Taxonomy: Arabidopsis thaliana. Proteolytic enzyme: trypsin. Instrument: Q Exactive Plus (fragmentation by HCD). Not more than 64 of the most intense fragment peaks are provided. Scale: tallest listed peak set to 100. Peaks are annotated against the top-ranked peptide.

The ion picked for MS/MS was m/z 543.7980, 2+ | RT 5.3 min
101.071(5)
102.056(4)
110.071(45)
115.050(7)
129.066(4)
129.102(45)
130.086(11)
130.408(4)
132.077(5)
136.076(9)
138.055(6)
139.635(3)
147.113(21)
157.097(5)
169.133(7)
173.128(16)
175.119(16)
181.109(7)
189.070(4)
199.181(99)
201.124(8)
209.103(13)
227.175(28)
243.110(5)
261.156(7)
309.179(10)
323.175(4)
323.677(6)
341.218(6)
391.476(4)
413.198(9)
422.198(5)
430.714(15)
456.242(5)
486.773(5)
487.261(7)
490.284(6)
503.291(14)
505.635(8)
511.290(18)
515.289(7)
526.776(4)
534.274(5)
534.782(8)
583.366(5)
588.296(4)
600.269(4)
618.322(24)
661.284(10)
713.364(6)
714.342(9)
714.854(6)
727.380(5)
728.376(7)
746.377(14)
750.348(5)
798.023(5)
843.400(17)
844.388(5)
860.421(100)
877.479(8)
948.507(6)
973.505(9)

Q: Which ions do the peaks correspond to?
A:
y1 +K 147.113
y2 +N 261.156
y3 +K[GG] 503.291
y4 +D 618.322
y5 +Q 746.377
y6 +N 860.421
y6++ 430.714
y7 +I 973.505
y7++ 487.261
b2 +LI 227.175
b3 +N 341.218
y1-H2O 129.102
y1-NH3 130.086
y6-NH3 843.400
y6-NH3++ 422.198
a2 199.181
NQ internal 243.110
NQDK[GG] internal 600.269
Imm-Q 101.071

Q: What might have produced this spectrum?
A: LINQDK[GG]NK
Estimated confidence: 99%

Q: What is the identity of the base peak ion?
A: The m/z 860.421 peak is y6, meaning the last 6 residues (NQDKNK), charge 1+.

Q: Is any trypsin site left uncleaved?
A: Missed sites: 0.

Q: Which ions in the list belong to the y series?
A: y1, y2, y3, y4, y5, y6 and y7.